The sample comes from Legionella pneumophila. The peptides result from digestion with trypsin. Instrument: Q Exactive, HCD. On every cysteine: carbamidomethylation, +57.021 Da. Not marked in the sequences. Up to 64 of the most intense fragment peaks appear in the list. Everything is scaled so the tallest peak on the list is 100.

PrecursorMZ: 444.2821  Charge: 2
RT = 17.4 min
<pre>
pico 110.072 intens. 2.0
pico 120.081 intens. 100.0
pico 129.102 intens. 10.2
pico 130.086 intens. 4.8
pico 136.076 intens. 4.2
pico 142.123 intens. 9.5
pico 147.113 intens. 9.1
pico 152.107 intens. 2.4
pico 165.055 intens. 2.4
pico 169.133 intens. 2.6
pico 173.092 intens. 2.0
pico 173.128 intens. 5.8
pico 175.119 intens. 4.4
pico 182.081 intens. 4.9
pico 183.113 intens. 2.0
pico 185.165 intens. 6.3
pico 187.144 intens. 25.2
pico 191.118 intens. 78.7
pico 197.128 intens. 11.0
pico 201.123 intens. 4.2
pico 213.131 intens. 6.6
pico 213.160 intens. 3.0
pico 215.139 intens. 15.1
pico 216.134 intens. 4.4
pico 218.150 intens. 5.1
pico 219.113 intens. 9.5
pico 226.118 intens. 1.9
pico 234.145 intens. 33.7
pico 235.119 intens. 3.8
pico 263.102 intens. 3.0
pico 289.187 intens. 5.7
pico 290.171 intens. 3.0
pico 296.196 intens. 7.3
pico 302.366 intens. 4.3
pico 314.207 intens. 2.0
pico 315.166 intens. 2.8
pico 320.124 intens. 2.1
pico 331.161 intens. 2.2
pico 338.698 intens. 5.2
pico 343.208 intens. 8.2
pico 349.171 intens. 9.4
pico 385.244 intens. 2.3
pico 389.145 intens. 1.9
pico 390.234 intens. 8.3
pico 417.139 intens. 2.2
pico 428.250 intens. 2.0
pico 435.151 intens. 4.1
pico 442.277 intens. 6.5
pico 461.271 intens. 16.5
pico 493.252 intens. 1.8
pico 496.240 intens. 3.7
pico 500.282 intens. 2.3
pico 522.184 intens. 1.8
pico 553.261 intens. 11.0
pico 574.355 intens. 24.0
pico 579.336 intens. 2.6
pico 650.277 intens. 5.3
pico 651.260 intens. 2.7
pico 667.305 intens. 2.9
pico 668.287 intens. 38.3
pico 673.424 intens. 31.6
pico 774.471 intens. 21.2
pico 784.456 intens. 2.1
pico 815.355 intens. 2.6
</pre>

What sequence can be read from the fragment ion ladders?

In neutral form, the 2+ precursor at m/z 444.2821 has a mass of 886.550 Da.

y series, C-terminal residue first, counted from water plus a proton (19.018):
y1 147.113: +128.095 = K
y2 218.150: +71.037 = A
y3 289.187: +71.037 = A
y4 390.234: +101.047 = T
y5 461.271: +71.037 = A
y6 574.355: +113.084 = L/I
y7 673.424: +99.069 = V
y8 774.471: +101.047 = T
Remaining mass between the last y ion and MH+: 113.09 = L/I

b ions: N-terminus first, starting mass one proton (1.007):
b2 215.139: +214.132 = possibly L/I + T
b3 314.207: +99.068 = V

The peptide matched here is ITVIATAAK; its mass is calculated as 886.549 Da. Note that the steps do not separate L from I.

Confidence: near certain
Labelled peaks: {"y7": 673.424, "a2": 187.144, "y6": 574.355, "y8": 774.471, "y5": 461.271, "b2": 215.139, "b2-H2O": 197.128, "y1-H2O": 129.102, "y1": 147.113, "y4": 390.234, "b3-H2O": 296.196, "y3": 289.187, "y2": 218.150, "y1-NH3": 130.086, "y2-NH3": 201.123, "int. ATAA": 315.166, "int. TVIA": 385.244, "b3": 314.207}